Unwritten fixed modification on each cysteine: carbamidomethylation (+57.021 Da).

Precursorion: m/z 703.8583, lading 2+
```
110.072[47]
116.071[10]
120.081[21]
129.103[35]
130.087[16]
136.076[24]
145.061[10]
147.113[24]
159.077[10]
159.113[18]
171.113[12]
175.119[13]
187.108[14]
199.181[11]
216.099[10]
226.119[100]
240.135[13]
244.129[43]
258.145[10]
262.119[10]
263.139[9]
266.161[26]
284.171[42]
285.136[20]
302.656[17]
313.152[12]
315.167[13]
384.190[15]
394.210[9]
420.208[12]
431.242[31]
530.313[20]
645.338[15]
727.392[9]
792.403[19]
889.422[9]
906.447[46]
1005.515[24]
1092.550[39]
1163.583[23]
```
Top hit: GSVASVNFDVFHK
How sure: 99%
PTMs: none
Calculated monoisotopic mass: 1405.6990 Da
Precursor mass error: +2.2 ppm
Explained intensity: 84%
Backbone bonds with an ion: 11 of 12
Measured neutral mass: 1405.702 Da
Stretches of unproven order: G1-S2
Identified fragments:
y1 +K: 147.113
y2 +H: 284.171
y3 +F: 431.242
y4 +V: 530.313
y5 +D: 645.338
y6 +F: 792.403
y7 +N: 906.447
y8 +V: 1005.515
y9 +S: 1092.550
y10 +A: 1163.583
b2 +GS: 145.061
b3 +V: 244.129
b4 +A: 315.167
y1-H2O: 129.103
y1-NH3: 130.087
y2-H2O: 266.161
y7-NH3: 889.422
b3-H2O: 226.119
b5-H2O: 384.190
internal-AS: 159.077
internal-SV-CO: 159.113
internal-VA: 171.113
internal-SV: 187.108
internal-SVA-H2O: 240.135
internal-SVA: 258.145
internal-NF: 262.119
internal-FH: 285.136
Imm-H: 110.072
Imm-F: 120.081

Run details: organism=Echinococcus multilocularis. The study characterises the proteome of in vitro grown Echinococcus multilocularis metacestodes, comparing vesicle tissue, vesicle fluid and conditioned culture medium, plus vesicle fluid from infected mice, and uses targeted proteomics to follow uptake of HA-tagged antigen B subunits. Sample details: material: metacestode vesicle tissue; method: nanoLC C18, Q Exactive, data-dependent label-free. Peptides were generated by digestion with trypsin. Which fragmentation method? HCD.